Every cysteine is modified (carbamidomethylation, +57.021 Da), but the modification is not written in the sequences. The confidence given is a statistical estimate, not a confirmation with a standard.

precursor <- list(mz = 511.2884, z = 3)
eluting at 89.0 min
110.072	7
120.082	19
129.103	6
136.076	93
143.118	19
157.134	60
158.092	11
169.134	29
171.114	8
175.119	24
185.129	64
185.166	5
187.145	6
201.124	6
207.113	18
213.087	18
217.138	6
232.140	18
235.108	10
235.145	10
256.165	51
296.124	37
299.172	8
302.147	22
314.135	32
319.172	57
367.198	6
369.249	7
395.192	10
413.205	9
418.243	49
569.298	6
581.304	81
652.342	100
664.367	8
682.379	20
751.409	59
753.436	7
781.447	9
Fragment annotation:
175.12,y(1) +R
232.14,y(2) +G
319.17,y(3) +S
418.24,y(4) +V
581.30,y(5) +Y
652.34,y(6) +A
751.41,y(7) +V
185.13,b(2) +LA
256.17,b(3) +A
369.25,b(4) +L
682.38,b(7) +PDT
781.45,b(8) +V
158.09,y(1)-NH3
302.15,y(3)-NH3
664.37,b(7)-H2O
157.13,a(2)
143.12,int(VA-CO)
171.11,int(VA)
201.12,int(TV)
207.11,int(AY-CO)
213.09,int(PD)
235.11,int(AY)
296.12,int(PDT-H2O)
314.14,int(PDT)
413.21,int(PDTV)
136.08,imm Y
Matches:
1) LAALPDTVVAYVSGR [0.99]
Calculated monoisotopic mass: 1530.8406 Da; Intensity explained: 88%; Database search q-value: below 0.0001; Source protein: Trehalose 6-phosphate phosphatase (otsB, A0AAD3X4K7); Position in protein: 56-70; Observed mass: 1530.843 Da; Stretches of unproven order: L1-A2, P5-T7

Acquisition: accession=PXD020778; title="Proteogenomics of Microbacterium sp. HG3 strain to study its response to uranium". Species sampled: Microbacterium sp. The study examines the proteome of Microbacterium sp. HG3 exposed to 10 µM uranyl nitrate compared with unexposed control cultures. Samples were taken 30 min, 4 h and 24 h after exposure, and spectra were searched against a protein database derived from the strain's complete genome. Recorded for this sample: strain: HG3. Digest: trypsin. Acquisition was done on Q Exactive HF.